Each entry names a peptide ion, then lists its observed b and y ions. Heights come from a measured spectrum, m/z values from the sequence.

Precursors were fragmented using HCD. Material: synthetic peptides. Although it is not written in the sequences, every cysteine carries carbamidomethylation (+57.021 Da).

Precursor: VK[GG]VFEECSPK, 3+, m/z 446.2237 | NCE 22
147.113 5 y1
221.145 2 b3(2+)
244.166 22 y2
246.118 8 y4(2+)
294.679 6 b4(2+)
310.639 7 y5(2+)
331.198 28 y3
342.214 26 b2
359.200 17 b5(2+)
375.160 3 y6(2+)
423.721 7 b6(2+)
441.282 34 b3
448.695 17 y7(2+)
491.228 78 y4
498.229 9 y8(2+)
503.737 1 b7(2+)
547.253 1 b8(2+)
588.350 44 b4
619.298 16 y9(2+)
620.271 100 y5
717.393 34 b5
749.313 57 y6
846.436 7 b6
896.382 16 y7
995.450 3 y8

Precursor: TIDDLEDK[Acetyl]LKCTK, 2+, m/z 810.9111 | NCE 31
147.113 10 y1
215.139 56 b2
248.160 16 y2
330.166 16 b3
408.191 51 y3
445.193 37 b4
467.755 2 y7(2+)
532.276 6 y8(2+)
536.286 51 y4
558.277 8 b5
588.818 25 y9(2+)
646.332 26 y10(2+)
649.370 23 y5
687.320 3 b6
703.845 85 y11(2+)
760.387 21 y12(2+)
819.476 31 y6
934.503 57 y7
972.452 6 b8
1063.545 69 y8
1085.536 3 b9
1176.629 32 y9
1291.656 24 y10
1373.662 3 b11
1406.683 100 y11
1474.709 3 b12

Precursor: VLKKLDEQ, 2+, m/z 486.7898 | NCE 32
147.076 37 y1
213.160 15 b2
276.119 4 y2
380.714 13 y6(2+)
391.146 4 y3
437.256 32 y7(2+)
504.230 4 y4
582.434 6 b5
632.325 33 y5
697.461 9 b6
760.420 100 y6
826.503 11 b7
873.504 28 y7

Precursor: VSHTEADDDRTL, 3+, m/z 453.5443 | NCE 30
132.102 29 y1
187.108 4 b2
233.150 7 y2
277.632 14 b5(2+)
310.156 6 y5(2+)
313.151 6 b6(2+)
324.167 16 b3
367.669 4 y6(2+)
370.664 10 b7(2+)
389.251 31 y3
425.214 13 b4
504.278 94 y4
554.257 27 b5
563.742 5 b10(2+)
586.763 7 y10(2+)
619.305 100 y5
625.294 19 b6
630.279 21 y11(2+)
734.332 57 y6
740.321 8 b7
805.369 19 y7
934.411 6 y8
1035.459 21 y9

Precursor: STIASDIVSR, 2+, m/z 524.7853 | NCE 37
175.119 16 y1
189.087 18 b2
262.151 6 y2
302.171 5 b3
361.219 8 y3
373.208 2 b4
474.303 36 y4
589.330 15 y5
676.362 58 y6
747.400 100 y7
860.484 33 y8

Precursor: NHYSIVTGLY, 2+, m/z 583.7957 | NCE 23
182.081 53 y1
252.109 3 b2
295.165 14 y2
352.187 6 y3
357.682 2 b6(2+)
408.206 3 b7(2+)
415.172 3 b3
436.717 20 b8(2+)
453.234 14 y4
493.259 19 b9(2+)
502.204 2 b4
552.303 3 y5
615.289 11 b5
714.357 32 b6
815.405 15 b7
872.426 100 b8
985.510 51 b9

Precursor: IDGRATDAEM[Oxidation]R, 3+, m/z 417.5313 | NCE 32
175.119 9 y1
229.118 4 b2
322.154 6 y2
451.197 4 y3
511.738 45 y9(2+)
522.234 13 y4
569.251 100 y10(2+)
637.261 4 y5
729.353 4 b7
738.309 2 y6
809.346 4 y7

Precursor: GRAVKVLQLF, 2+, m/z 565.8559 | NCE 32
166.086 100 y1
214.130 10 b2
256.669 2 b5(2+)
279.170 34 y2
285.167 3 b3
306.203 9 b6(2+)
362.745 21 b7(2+)
384.235 37 b4
407.229 8 y3
426.774 39 b8(2+)
483.316 59 b9(2+)
512.330 35 b5
520.313 3 y4
537.345 5 y9(2+)
611.399 45 b6
724.483 69 b7
747.476 2 y6
852.541 50 b8
917.582 2 y8